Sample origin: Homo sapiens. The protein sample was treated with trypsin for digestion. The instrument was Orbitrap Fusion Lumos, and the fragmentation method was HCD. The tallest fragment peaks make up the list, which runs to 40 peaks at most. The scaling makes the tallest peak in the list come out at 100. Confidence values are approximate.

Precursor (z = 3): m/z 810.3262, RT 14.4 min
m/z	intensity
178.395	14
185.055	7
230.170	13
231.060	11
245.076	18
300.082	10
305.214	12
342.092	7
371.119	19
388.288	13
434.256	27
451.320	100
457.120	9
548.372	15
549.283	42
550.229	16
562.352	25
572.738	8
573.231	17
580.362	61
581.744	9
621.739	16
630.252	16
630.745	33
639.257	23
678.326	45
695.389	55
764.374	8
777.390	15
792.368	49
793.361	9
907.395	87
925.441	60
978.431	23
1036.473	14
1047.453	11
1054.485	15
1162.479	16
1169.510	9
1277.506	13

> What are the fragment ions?
231.060	DD internal
245.076	DE internal
305.214	whole tag
434.256	b1+
451.320	y1+
549.283	b2+
562.352	y2-H2O+
580.362	y2+
678.326	b3+
695.389	y3+
764.374	a4+
792.368	b4+
907.395	b5+
925.441	y5+
978.431	b6+
1036.473	y6-H2O+
1047.453	b7-H3PO4+
1054.485	y6+
1162.479	b8-H3PO4+
1169.510	y7+
1277.506	b9-H3PO4+

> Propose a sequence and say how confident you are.
1) [TMTpro]-EDENDAS[Phospho]DDEDDDEK[TMTpro] | 0.99

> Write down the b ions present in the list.
b1, b2, b3, b4, b5 and b6.

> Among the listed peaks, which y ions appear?
y1, y2, y3, y5, y6 and y7.

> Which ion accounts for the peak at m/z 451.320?
m/z 451.320: y1+, the last residue (K), charge 1+.

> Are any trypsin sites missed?
None present.